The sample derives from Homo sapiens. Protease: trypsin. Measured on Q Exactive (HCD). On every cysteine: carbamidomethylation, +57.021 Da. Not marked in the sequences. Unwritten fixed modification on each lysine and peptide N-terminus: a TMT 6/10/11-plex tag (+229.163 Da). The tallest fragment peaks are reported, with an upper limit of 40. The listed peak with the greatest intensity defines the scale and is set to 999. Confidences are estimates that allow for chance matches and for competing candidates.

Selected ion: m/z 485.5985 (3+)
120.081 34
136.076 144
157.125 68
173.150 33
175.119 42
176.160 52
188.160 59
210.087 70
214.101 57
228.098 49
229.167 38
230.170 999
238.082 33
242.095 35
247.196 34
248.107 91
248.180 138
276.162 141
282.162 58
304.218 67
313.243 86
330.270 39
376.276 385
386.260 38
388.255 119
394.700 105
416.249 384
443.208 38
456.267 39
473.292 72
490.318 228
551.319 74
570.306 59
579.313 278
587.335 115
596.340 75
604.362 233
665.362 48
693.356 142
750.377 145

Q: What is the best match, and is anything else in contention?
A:
1. WYNGTNNK - 99%

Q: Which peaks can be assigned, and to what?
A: 376.276 is y1, 490.318 is y2, 604.362 is y3, 416.249 is b1, 579.313 is b2, 693.356 is b3, 750.377 is b4, 473.292 is y2-17, 587.335 is y3-17, 388.255 is a1, 551.319 is a2, 665.362 is a3, 136.076 is Imm-Y, 230.170 is whole tag

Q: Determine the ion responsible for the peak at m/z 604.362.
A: m/z 604.362 = y3; the last 3 residues (NNK), charge 1+.

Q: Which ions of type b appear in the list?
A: b1, b2, b3 and b4.

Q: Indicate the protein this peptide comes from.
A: Aspartate aminotransferase, cytoplasmic (GOT1, P17174), residues 123 to 130.